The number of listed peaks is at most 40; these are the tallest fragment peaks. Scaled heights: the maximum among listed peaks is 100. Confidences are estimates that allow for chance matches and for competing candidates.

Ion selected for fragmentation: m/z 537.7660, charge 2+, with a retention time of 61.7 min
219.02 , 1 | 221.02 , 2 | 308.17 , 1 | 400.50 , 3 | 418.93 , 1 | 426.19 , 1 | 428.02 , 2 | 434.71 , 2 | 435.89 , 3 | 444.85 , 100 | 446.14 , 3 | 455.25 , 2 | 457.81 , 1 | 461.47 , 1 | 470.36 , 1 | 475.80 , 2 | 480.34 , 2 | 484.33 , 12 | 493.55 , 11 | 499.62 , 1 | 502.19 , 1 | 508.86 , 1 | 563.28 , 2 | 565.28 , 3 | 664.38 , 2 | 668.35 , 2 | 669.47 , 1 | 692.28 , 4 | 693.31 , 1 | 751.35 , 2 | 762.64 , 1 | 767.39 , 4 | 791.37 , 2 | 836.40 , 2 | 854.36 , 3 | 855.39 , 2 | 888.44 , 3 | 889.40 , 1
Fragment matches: 563.28 (y5) | 692.28 (y6) | 888.44 (y8) | 444.85 (y8(2+)) | 480.34 (y9(2+)) | 767.39 (b7) | 854.36 (b8) | 493.55 (b9(2+)) | 435.89 (y8-H2O(2+)) | 484.33 (b9-H2O(2+) or a5) | 693.31 (y6 isotope) | 855.39 (b8 isotope) | 889.40 (y8 isotope)
Peptide candidates:
  DAPVERVSMA | 99%
Molecular formula: C44H75N13O16S
Monoisotopic mass: 1073.5175 Da
Precursor mass error: -0.1 ppm
Bond coverage: 7 of 9
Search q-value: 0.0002
Protein: Pyruvate dehydrogenase E1 component subunit beta, mitochondrial (pdb1, Q09171)
Taxon: Schizosaccharomyces pombe
Observed mass: 1073.517 Da

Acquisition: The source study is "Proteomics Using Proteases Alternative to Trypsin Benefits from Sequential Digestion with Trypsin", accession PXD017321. The origin of the sample is Schizosaccharomyces pombe OY26. Sample details: strain: oy26; material: whole cell lysate; extract: in-gel digest with AspN. Peptides were generated by digestion with Asp-N. Instrument = LTQ Orbitrap Elite; fragmentation = CID. Expect fragment mass errors of up to 0.5 m/z.